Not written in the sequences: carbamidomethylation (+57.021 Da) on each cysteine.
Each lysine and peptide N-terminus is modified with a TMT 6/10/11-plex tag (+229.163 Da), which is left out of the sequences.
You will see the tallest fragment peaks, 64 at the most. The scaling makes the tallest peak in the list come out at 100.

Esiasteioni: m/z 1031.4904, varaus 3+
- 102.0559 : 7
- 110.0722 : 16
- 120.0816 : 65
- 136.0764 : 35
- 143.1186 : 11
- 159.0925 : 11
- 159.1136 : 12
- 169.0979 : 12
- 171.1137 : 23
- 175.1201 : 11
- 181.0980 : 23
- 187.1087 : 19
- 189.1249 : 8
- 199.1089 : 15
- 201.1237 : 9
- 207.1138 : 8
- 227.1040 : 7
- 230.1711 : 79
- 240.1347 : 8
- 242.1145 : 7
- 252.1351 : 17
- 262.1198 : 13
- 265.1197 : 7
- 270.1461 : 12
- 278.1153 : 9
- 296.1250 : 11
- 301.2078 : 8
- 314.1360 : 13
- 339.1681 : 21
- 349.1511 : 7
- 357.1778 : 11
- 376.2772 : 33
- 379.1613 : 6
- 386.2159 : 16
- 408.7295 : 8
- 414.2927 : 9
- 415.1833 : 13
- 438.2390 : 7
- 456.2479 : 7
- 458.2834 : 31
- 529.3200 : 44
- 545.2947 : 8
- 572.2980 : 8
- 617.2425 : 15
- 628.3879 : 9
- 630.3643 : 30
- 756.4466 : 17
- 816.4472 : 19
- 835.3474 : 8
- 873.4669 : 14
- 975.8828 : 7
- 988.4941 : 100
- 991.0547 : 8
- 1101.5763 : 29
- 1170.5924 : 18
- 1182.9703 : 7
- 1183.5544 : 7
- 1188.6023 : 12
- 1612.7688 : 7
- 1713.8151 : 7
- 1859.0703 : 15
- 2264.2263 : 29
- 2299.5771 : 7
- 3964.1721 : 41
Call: ALDTWGDISFNYTPTDTSDFAPTASVA, 0.99
Formula: C136[13C]4H203N30[15N]O48
Calculated monoisotopic mass: 3091.4501 Da
Matched intensity: 57%
Cleavages seen: 13 of 26
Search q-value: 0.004
Observed mass: 3091.449 Da
Specificity: one end was not made by the enzyme
Order taken from the database: F10-Y12, P14-A21, P22-S25, V26-A27
Interpreted peaks: 120.08 = Imm-F, 136.08 = Imm-Y, 159.09 = Imm-W, 171.11 = y2-H2O, 189.12 = y2, 230.17 = cleaved tag, 252.14 = APT-H2O internal, 270.15 = APT internal, 296.13 = PTD-H2O internal, 301.21 = b1, 314.14 = PTD internal, 349.15 = SFN internal, 357.18 = PTAS internal, 379.16 = NYT internal, 414.29 = b2, 415.18 = TPTD internal, 456.25 = PTASV internal, 529.32 = b3, 545.29 = y6, 617.24 = PTDTSD internal, 630.36 = b4, 816.45 = b5, 873.47 = b6, 988.49 = b7, 1101.58 = b8, 1170.59 = b9-H2O, 1188.60 = b9, 1612.77 = b12, 1713.82 = b13

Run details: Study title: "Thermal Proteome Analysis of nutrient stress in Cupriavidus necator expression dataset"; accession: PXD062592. Sample organism: Cupriavidus necator H16. The study examines how Cupriavidus necator H16 responds to nitrogen limitation, which induces PHA bioplastic production. Cells were grown 48 h in minimal gluconate medium with full or limited ammonium. They were compared by expression proteomics and by TMT-labelled thermal proteome profiling of intact cells across a heat gradient. Conditions of this sample: strain: H16; material: cells. The proteins had been digested by trypsin. The instrument in this experiment was Q Exactive. The software merged each recognised isotope cluster into one peak at charge 1.